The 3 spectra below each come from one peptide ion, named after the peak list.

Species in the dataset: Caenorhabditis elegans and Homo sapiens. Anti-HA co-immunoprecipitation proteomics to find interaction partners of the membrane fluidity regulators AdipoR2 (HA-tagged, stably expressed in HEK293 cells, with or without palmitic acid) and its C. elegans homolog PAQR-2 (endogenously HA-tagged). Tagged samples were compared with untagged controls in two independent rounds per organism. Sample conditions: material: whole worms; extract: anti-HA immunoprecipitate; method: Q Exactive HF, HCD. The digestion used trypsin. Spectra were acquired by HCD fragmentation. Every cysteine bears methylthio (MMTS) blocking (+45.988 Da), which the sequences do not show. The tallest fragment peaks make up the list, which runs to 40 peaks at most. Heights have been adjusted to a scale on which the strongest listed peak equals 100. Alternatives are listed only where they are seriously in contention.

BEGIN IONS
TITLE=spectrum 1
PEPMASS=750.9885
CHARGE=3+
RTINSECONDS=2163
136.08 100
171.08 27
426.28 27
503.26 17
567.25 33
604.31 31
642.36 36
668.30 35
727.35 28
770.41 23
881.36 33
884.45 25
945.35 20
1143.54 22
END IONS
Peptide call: RGVITDQNSDGYCQTGTM[Oxidation]SR
Probability correct: 90%
Modified residues: oxidation on M18
Error: -1.2 ppm
Bond coverage: 8 of 19
Precursor neutral mass: 2249.944 Da
Stretches of unproven order: R1-I4, T5-D6, S9-G11, C13-Q14, G16-R20
Fragment ions:
136.08 imm(Y)
426.28 b4
503.26 y5-CH4SO
567.25 y5
604.31 y6-CH4SO
642.36 b6
668.30 y6
770.41 b7
881.36 y8-CH4SO
884.45 b8
945.35 y8
1143.54 b11

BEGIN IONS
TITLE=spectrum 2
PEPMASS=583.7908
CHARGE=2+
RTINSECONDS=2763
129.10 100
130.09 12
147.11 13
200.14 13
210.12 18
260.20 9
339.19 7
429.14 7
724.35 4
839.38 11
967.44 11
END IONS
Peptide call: AKQDMACLLK
Probability correct: 99%
Modified residues: only the fixed ones
Error: +1.1 ppm
Bond coverage: 5 of 9
Precursor neutral mass: 1165.567 Da
Stretches of unproven order: A1-K2, M5-L8
Fragment ions:
129.10 y1-H2O
130.09 y1-NH3
147.11 y1
200.14 b2
260.20 y2
724.35 y6
839.38 y7
967.44 y8

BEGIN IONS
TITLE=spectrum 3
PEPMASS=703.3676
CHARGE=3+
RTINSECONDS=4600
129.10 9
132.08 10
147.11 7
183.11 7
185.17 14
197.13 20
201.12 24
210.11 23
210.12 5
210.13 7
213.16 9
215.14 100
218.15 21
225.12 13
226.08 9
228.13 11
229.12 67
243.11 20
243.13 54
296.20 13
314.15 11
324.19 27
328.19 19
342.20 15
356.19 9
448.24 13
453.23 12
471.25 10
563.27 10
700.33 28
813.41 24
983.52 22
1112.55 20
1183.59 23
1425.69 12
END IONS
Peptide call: ELVEVINQAEGIIHDTEAK
Probability correct: 99%
Modified residues: none
Error: +0.6 ppm
Bond coverage: 13 of 18
Precursor neutral mass: 2107.081 Da
Stretches of unproven order: E1-L2, V5-I6, N7-Q8, G11-I12, T16-E17
Fragment ions:
129.10 y1-H2O
147.11 y1
185.17 internal LV-CO
201.12 y2-NH3
213.16 internal LV
215.14 a2
218.15 y2
225.12 b2-H2O
228.13 internal IN
229.12 internal VE
243.11 internal NQ
243.13 b2
314.15 internal NQA
324.19 b3-H2O
328.19 internal VEV
342.20 b3
356.19 internal INQ
448.24 y4
453.23 b4-H2O
471.25 b4
563.27 y5
700.33 y6
813.41 y7
983.52 y9
1112.55 y10
1183.59 y11
1425.69 y13